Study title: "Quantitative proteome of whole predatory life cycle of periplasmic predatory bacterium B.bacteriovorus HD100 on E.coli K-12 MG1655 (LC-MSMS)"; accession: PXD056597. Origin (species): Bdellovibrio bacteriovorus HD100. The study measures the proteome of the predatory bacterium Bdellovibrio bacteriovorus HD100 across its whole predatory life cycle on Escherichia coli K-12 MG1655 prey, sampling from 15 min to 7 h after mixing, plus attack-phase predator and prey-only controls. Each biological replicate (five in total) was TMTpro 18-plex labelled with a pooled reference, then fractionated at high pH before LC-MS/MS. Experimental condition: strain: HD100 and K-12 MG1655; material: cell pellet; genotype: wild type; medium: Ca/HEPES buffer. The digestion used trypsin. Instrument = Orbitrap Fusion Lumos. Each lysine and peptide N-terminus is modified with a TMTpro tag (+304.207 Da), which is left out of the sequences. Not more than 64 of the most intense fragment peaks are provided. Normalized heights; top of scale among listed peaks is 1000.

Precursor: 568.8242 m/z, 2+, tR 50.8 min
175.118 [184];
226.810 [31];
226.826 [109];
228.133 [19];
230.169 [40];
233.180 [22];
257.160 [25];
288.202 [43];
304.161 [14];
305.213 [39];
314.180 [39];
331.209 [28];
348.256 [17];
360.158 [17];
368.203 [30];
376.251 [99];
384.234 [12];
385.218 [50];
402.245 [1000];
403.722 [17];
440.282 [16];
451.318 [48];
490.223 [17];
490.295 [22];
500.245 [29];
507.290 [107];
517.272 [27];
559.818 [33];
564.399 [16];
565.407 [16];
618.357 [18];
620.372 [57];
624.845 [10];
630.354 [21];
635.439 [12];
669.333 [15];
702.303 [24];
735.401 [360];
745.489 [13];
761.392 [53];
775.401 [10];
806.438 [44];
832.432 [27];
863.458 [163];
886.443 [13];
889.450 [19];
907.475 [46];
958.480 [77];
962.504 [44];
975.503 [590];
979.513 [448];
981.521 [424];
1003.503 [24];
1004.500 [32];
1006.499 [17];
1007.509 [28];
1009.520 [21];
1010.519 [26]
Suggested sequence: AMIDAGVR
Estimated probability: 99%
Modifications: only the fixed ones
Molecular formula: C42[13C]7H86N12[15N]2O14S
Monoisotopic mass: 1135.6344 Da
Mass error: -0.5 ppm
Share of listed intensity explained: 50%
Organism: Bdellovibrio bacteriovorus
Annotation: y1+ = 175.12 | internal AGV = 228.13 | y2-NH3+ = 257.16 | intact tag = 305.21 | y3-NH3+ = 314.18 | y3+ = 331.21 | a1+ = 348.26 | internal MID = 360.16 | b1+ = 376.25 | y4-H2O+ = 384.23 | y4-NH3+ = 385.22 | y4+ = 402.25 | y5-NH3+ = 500.25 | b2+ = 507.29 | y5+ = 517.27 | p-H2O++ = 559.82 | b3+ = 620.37 | y6+ = 630.35 | b4+ = 735.40 | y7+ = 761.39 | b5+ = 806.44 | b6+ = 863.46